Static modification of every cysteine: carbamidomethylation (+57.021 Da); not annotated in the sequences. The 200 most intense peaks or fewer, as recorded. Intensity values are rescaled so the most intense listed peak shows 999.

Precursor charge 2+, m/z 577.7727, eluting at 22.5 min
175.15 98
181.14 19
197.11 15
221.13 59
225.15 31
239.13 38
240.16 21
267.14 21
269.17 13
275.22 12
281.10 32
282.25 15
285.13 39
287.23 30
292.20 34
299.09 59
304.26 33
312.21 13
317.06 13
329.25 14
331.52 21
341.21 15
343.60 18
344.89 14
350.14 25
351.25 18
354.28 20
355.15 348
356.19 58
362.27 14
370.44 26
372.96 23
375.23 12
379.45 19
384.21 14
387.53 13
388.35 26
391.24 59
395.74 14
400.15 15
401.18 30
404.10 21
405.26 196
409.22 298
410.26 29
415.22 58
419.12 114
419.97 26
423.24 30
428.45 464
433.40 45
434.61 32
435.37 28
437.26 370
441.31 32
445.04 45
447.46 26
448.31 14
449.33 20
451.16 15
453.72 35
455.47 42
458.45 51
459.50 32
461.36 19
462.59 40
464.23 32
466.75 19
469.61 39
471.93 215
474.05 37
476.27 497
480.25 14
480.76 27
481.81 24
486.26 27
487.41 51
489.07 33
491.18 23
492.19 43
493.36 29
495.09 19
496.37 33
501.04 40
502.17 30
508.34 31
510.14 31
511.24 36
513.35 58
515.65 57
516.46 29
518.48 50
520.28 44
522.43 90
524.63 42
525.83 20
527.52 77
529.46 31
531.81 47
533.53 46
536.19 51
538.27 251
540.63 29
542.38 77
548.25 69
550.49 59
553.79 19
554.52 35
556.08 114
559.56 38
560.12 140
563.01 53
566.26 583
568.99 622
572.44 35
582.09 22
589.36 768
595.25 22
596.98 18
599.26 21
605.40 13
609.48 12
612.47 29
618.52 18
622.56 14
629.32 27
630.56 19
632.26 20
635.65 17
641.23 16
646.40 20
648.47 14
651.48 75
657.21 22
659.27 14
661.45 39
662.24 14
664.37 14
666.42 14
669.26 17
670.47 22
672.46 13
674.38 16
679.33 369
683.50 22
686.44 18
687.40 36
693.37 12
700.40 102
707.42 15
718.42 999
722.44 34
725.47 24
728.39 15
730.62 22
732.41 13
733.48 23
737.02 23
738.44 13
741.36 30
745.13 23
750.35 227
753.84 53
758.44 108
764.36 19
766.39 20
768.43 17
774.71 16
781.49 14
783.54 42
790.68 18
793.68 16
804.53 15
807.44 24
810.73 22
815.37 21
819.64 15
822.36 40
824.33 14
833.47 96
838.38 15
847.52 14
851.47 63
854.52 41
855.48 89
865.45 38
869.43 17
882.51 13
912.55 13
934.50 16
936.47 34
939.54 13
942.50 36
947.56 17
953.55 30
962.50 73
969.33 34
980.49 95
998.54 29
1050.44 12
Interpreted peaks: 175.15 y(1) | 304.26 y(2) | 405.26 y(3) | 476.27 y(4) | 589.36 y(5) | 718.42 y(6) | 855.48 y(7) | 428.45 y(7)^2 | 942.50 y(8) | 471.93 y(8)^2 | 522.43 y(9)^2 | 437.26 b(4) | 566.26 b(5) | 679.33 b(6) | 750.35 b(7) | 851.47 b(8) | 980.49 b(9) | 700.40 y(6)-H2O | 419.12 b(4)-H2O | 548.25 b(5)-H2O | 833.47 b(8)-H2O | 962.50 b(9)-H2O | 409.22 a(4) | 538.27 a(5) | 568.99 p-H2O^2 | 419.97 b(4)-H2O M+1
Shortlist: {"(-17.03)-QTSHELATER": "almost certain"}
Modifications: cyclisation to pyroglutamate on the N-terminus
Elemental formula: C47H75N15O19
Monoisotopic mass: 1153.5364 Da
Precursor error: -4.8 ppm
Share of listed intensity explained: 56%
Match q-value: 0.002
Precursor neutral mass: 1153.531 Da

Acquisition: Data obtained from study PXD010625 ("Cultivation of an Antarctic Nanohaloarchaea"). The sample: run type: fraction series; organism: Candidatus Nanohaloarchaeum antarcticus with Halorubrum lacusprofundi (enrichment co-culture); material: cells (whole cell protein extract); extract: SDS-PAGE gel slice, in-gel trypsin digest; fraction: gel slice 175-315 kDa. The proteins were cleaved with trypsin. For these measurements the instrument was Orbitrap Fusion Lumos. The fragment scans are low resolution (about ±0.5 m/z).